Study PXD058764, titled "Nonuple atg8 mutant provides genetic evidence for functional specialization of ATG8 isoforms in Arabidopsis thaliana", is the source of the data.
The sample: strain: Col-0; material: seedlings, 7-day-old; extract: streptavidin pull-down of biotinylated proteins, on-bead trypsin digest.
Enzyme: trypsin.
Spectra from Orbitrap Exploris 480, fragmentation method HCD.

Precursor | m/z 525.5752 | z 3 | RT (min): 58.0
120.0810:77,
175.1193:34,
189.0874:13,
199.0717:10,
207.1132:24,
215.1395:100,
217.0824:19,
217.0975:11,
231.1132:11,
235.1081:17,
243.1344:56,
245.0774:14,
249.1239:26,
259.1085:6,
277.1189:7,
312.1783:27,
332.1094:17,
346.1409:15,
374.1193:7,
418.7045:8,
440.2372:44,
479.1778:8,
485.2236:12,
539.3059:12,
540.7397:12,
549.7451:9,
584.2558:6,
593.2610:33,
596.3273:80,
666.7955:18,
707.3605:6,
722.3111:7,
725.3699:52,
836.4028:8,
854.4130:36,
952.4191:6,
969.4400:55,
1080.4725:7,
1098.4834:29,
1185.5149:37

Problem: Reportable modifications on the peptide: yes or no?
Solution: None to report.

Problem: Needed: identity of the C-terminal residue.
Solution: R (arginine).

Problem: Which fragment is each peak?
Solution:
| m/z | ion |
|---|---|
| 175.12 | y(1) |
| 312.18 | y(2) |
| 440.24 | y(3) |
| 539.31 | y(4) |
| 596.33 | y(5) |
| 725.37 | y(6) |
| 854.41 | y(7) |
| 969.44 | y(8) |
| 485.22 | y(8)^2+ |
| 1098.48 | y(9) |
| 549.75 | y(9)^2+ |
| 1185.51 | y(10) |
| 593.26 | y(10)^2+ |
| 666.80 | y(11)^2+ |
| 243.13 | b(2) |
| 707.36 | y(6)-18 |
| 836.40 | y(7)-18 |
| 418.70 | y(7)-18^2+ |
| 952.42 | y(8)-17 |
| 1080.47 | y(9)-18 |
| 540.74 | y(9)-18^2+ |
| 584.26 | y(10)-18^2+ |
| 722.31 | y(12)-18^2+ |
| 215.14 | a(2) |
| 189.09 | int(SE-28) |
| 199.07 | int(SE-18) |
| 207.11 | int(FS-28) |
| 217.08 | int(SE) |
| 217.10 | int(FS-18) |
| 235.11 | int(FS) |
| 245.08 | int(ED) |
| 249.12 | int(EF-28) |
| 259.11 | int(EF-18) |
| 277.12 | int(EF) |
| 332.11 | int(SED) |
| 374.12 | int(EDE) |
| 479.18 | int(FSED) |
| 120.08 | Imm-F |

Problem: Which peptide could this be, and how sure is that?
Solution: IEFSEDEEGVQHR
Reliability: high

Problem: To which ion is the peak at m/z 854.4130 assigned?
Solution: At m/z 854.4130 the ion is y(7), which denotes the last 7 residues (EEGVQHR), charge 1+.